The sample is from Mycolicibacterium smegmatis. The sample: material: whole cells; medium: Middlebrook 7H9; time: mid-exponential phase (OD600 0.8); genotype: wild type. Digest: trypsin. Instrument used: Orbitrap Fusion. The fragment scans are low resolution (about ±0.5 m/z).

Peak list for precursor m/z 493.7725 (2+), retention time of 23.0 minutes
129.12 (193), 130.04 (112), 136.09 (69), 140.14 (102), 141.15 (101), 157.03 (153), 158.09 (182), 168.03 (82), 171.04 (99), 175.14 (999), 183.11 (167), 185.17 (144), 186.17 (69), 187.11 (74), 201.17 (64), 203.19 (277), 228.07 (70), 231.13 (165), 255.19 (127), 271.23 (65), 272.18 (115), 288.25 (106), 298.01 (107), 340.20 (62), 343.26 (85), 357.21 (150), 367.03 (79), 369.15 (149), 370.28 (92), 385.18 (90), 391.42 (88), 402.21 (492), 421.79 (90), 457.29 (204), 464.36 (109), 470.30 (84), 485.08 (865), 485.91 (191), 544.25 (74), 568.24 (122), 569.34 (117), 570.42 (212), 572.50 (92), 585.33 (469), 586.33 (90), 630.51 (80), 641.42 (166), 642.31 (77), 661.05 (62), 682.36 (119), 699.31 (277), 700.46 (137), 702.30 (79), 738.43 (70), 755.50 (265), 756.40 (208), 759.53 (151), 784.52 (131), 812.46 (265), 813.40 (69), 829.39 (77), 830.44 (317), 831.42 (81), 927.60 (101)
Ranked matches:
* RAEIDNIR, almost certain
Modified residues: none; Monoisotopic mass: 985.5305 Da; Error: -0.0 ppm; Matched intensity: 53%; Bond coverage: 7 of 7; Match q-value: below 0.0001; Order not fixed by the main ion series: none
Labelled peaks: 175.14 y1 | 485.08 precursor-H2O^2 | 402.21 y3 | 585.33 b5 | 830.44 y7 | 699.31 b6 | 812.46 b7 | 129.12 a1 | 158.09 y1-NH3 | 157.03 y1-H2O | 759.53 y6 | 357.21 b3 | 700.46 b6 13C | 568.24 b5-NH3 | 682.36 b6-NH3 | 288.25 y2 | 586.33 b5 13C | 470.30 b4 | 831.42 y7 13C | 630.51 y5 | 228.07 b2 | 271.23 y2-NH3 | 340.20 b3-NH3